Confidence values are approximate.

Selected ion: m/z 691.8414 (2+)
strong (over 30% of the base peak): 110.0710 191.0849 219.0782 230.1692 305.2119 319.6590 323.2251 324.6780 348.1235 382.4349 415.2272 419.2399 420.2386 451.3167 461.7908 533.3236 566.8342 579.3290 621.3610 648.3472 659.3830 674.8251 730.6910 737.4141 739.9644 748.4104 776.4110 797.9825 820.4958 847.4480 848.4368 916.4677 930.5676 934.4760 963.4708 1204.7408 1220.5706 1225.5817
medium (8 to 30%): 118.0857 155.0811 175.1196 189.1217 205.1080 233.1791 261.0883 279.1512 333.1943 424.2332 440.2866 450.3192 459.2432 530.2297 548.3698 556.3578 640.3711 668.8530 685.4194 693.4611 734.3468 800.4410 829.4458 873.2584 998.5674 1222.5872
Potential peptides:
1. [+304.2071]-DLDQASMEAV, probability 0.99
Modifications: a TMTpro tag on the N-terminus | Precursor error: -2.7 ppm | Share of listed intensity explained: 29% | Bonds covered: 8 of 9 | Species: Homo sapiens | Measured neutral mass: 1381.668 Da | Order taken from the database: M7-E8
What each peak is:
118.0857,y1
189.1217,y2
305.2119,cleaved tag
348.1235,internal SME
420.2386,b1
533.3236,b2
648.3472,b3
748.4104,a4
776.4110,b4
829.4458,b5-H2O
847.4480,b5
916.4677,b6-H2O
934.4760,b6

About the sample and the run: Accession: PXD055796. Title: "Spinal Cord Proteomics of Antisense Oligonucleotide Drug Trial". The sample was taken from Homo sapiens. Experimental condition: run type: fraction series; material: spinal cord tissue; extract: high-pH reversed-phase peptide fraction; fraction: 28. The peptides result from digestion with trypsin. These are HCD spectra acquired on Orbitrap Astral.